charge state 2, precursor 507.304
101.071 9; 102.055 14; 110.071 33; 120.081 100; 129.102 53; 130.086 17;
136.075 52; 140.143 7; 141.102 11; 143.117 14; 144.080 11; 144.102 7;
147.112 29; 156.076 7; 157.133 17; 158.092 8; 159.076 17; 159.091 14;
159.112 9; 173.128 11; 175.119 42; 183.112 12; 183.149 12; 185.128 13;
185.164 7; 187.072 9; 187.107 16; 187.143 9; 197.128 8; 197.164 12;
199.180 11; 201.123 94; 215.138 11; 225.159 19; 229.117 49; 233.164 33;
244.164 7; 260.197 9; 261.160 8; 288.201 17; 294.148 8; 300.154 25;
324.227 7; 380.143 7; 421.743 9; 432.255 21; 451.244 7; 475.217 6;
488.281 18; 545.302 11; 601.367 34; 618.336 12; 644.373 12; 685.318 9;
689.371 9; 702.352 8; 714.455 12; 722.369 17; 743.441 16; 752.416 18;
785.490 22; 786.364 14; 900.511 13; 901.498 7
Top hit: LDALLAELR
Confidence in the match: 90%
PTMs: none
Molecular formula: C45H80N12O14
Matched intensity: 30%
Measured neutral mass: 1012.593 Da
Order not fixed by the main ion series: A6-E7
Fragment assignments: 102.06 immonium E | 158.09 y1-NH3 | 175.12 y1 | 201.12 a2 | 229.12 b2 | 288.20 y2 | 300.15 b3 | 488.28 y4 | 601.37 y5 | 714.46 y6 | 785.49 y7 | 900.51 y8

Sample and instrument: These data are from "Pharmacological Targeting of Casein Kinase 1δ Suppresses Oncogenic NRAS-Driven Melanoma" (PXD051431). The sample analysed here came from Homo sapiens. Experimental condition: material: cells; treatment: bait: FLAG-S-USP46; extract: tandem affinity purification (anti-FLAG then S-protein). Peptides were generated by digestion with trypsin. MS instrument: Q Exactive | fragmentation: HCD.